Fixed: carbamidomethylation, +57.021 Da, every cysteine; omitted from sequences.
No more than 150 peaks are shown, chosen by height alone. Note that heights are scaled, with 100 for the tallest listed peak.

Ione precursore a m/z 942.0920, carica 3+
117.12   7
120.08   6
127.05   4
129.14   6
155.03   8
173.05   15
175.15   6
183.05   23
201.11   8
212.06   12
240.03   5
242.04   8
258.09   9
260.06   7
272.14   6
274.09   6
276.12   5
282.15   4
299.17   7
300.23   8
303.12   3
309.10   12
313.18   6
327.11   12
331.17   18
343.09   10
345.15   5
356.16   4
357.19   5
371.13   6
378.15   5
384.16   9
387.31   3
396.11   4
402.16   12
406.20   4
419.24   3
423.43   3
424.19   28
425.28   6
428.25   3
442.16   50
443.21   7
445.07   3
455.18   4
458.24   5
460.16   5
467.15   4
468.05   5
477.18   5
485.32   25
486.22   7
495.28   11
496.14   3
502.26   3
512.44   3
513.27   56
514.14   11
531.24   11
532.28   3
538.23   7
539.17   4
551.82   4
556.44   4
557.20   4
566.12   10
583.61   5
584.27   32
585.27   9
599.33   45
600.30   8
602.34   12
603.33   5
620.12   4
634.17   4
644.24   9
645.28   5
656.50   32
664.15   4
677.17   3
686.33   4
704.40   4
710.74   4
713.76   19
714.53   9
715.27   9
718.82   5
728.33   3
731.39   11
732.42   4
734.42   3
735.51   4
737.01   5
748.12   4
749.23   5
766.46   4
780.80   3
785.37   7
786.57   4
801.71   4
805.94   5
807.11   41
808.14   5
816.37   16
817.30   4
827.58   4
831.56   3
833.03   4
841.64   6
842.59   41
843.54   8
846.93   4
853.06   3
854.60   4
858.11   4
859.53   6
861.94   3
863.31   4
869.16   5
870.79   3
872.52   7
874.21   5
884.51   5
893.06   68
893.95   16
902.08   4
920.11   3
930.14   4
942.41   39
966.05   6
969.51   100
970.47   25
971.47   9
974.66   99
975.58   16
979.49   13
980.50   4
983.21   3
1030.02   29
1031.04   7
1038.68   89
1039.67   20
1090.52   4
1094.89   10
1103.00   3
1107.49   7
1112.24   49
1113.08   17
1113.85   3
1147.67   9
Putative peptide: EAGSDAAFQYTAWDRADPSGEPGGGGVR
Confidence: near certain
Formula: C120H174N36O44 | Calculated mass: 2823.2485 Da | Mass error: +2.0 ppm | Measured neutral mass: 2823.254 Da | Order not shown by the fragments: E1-A2, R15-D17, G26-V27
Marked peaks:
imm. F	120.08
a2 or b4++	173.05
y1	175.15
b2-H2O	183.05
b2	201.11
b3	258.09
y7++	300.23
b4-H2O	327.11
y3	331.17
b4	345.15
b5-H2O	442.16
b5-H2O iso1	443.21
b5	460.16
y11++ or y6-NH3	485.32
y6	502.26
b6-H2O	513.27
b6-H2O iso1	514.14
b6	531.24
b6 iso1	532.28
b7-H2O	584.27
b7-H2O iso1	585.27
y7	599.33
y7 iso1	600.30
b7	602.34
b7 iso1	603.33
y14++	656.50
y15++	713.76
y8	728.33
b8-H2O	731.39
b8-H2O iso1	732.42
b8	749.23
y9	785.37
y9 iso1	786.57
y16++	807.11
y17++	842.59
y10	872.52
y18++	893.06
y11	969.51
y11 iso1	970.47
y19++	974.66
y20++	1038.68
y21++	1112.24
y22++	1147.67

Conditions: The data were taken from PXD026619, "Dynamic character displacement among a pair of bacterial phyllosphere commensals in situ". Species in the dataset: Rhizobium sp. Leaf68 and Sphingomonas sp. Leaf257. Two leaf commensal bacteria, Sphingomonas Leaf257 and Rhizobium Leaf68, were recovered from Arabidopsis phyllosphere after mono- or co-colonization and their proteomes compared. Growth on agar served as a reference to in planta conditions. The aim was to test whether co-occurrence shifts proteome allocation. Digestion was done with trypsin. The instrument in this experiment was Orbitrap Fusion; ions were fragmented by HCD. MS2 resolution: low (0.5 m/z tolerance).